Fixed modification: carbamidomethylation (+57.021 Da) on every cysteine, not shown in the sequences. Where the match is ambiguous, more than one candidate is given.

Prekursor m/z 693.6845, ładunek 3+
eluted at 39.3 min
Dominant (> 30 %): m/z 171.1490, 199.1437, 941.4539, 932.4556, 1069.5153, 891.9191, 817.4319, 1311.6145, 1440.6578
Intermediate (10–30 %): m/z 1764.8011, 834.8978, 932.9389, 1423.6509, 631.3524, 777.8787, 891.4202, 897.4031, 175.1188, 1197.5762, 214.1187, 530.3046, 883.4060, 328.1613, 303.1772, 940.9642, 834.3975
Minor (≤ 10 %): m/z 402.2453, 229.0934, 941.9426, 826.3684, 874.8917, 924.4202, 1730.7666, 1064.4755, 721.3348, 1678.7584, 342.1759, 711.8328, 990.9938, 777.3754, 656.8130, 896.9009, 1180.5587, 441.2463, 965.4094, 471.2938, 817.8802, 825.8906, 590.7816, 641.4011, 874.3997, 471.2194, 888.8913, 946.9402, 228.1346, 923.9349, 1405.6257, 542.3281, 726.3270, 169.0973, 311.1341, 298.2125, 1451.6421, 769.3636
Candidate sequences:
- VVVNNLENQHDWTQVQR (0.99)
Calculated monoisotopic mass: 2078.0293 Da; Precursor mass error: +1.1 ppm; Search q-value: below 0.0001
Peak annotations: {"175.1188": "y1", "303.1772": "y2", "402.2453": "y3", "530.3046": "y4", "631.3524": "y5", "817.4319": "y6", "932.4556": "y7", "1069.5153": "y8", "1197.5762": "y9", "1311.6145": "y10", "1440.6578": "y11", "777.3754": "y12^2+", "834.3975": "y13^2+", "891.4202": "y14^2+", "199.1437": "b2", "298.2125": "b3", "1180.5587": "y9-NH3", "590.7816": "y9-NH3^2+", "711.8328": "y11-H2O^2+", "825.8906": "y13-NH3^2+", "1764.8011": "y14-NH3", "171.1490": "a2", "214.1187": "VN internal", "228.1346": "NL internal", "229.0934": "NN internal", "328.1613": "VNN internal", "342.1759": "NNL internal", "441.2463": "VNNL internal", "471.2194": "NNLE internal"}

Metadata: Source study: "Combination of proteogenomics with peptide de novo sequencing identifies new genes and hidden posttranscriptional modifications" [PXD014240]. Sample from Sordaria macrospora. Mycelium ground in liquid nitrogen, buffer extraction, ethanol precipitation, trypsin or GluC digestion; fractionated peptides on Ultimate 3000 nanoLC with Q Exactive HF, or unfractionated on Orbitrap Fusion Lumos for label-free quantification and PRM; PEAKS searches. Recorded for this sample: strain: R19027 (wild type); genotype: wild type; genome: PRJNA391581; material: mycelium; time: 7 days; medium: BMM liquid medium; method: trypsin digestion, pH 8. Proteins were digested with trypsin.